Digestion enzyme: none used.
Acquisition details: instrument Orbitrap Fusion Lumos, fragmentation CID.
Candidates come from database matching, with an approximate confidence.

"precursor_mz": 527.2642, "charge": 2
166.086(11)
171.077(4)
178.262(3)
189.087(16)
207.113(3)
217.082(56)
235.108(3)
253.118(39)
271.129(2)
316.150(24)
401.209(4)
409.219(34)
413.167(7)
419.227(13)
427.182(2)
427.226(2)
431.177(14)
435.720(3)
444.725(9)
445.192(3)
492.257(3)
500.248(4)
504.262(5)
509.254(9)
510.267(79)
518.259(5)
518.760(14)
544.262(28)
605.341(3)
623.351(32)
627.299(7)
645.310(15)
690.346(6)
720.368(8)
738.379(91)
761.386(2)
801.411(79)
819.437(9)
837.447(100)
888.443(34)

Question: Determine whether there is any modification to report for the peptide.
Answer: No.

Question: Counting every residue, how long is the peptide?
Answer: Number of residues: 9.

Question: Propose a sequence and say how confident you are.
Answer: SEVDLTRSF
Est. probability: 0.99
Runners-up: -

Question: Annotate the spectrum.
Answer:
mz,ion
166.086,y1
189.087,a2
217.082,b2
235.108,y2-H2O
253.118,y2
316.150,b3
401.209,b7++
409.219,y3
413.167,b4-H2O
419.227,y7++
431.177,b4
435.720,b8-H2O++
444.725,b8++
492.257,y4-H2O
510.267,y4
518.259,p-H2O++
544.262,b5
605.341,y5-H2O
623.351,y5
627.299,b6-H2O
645.310,b6
720.368,y6-H2O
738.379,y6
801.411,b7
819.437,y7-H2O
837.447,y7
888.443,b8

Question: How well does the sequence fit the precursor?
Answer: The computed m/z is 527.2642; the error is therefore 0.0 ppm.

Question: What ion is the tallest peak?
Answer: Peak m/z 837.447 -> y7: the last 7 residues (VDLTRSF), charge 1+.

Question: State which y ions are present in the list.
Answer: y1, y2, y3, y4, y5, y6 and y7.